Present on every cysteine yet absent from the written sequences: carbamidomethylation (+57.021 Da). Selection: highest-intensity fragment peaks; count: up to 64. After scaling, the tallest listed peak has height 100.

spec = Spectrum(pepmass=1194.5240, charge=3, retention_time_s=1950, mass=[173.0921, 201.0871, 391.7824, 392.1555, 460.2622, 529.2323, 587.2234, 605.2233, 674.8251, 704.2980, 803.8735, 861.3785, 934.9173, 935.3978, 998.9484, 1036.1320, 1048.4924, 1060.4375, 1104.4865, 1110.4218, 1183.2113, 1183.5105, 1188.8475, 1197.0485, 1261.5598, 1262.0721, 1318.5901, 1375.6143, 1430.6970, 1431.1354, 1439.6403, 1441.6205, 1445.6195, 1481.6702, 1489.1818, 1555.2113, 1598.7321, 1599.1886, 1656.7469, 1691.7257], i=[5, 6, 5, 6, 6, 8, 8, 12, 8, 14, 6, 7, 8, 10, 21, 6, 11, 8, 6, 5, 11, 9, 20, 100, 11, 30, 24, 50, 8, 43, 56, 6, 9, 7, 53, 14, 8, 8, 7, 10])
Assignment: AEADSMVQNNEPAEVQFDEESGEGGTTAIDRER, probability 90%
Mods: none | Precursor mass error: +0.2 ppm | Matched intensity: 78% | Bond coverage: 14 of 32 | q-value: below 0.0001 | Species: Ferrimicrobium acidiphilum | Residues the ladder does not order: A1-E2, A3-M6, P12-E14, S21-D30, R31-R33
Interpreted peaks: 460.2622: y3, 674.8251: y13++, 803.8735: y15++, 861.3785: y16++, 934.9173: y17++, 998.9484: y18++, 1048.4924: y19++, 1197.0485: y22++, 1261.5598: y23++, 1318.5901: y24++, 1375.6143: y25++, 1439.6403: y26++, 1489.1818: y27++, 201.0871: b2, 605.2233: b6, 704.2980: b7, 1060.4375: b10, 1104.4865: y20-NH3++, 1431.1354: y26-NH3++, 173.0921: a2, 1188.8475: prec-NH3+++, 1262.0721: y23++ M+1

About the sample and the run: The analysed material came from Ferrimicrobium acidiphilum DSM 19497. The sample: strain: DSM 19497; material: cells. Digestion enzyme: trypsin. The instrument in this experiment was Orbitrap Fusion; ions were fragmented by HCD.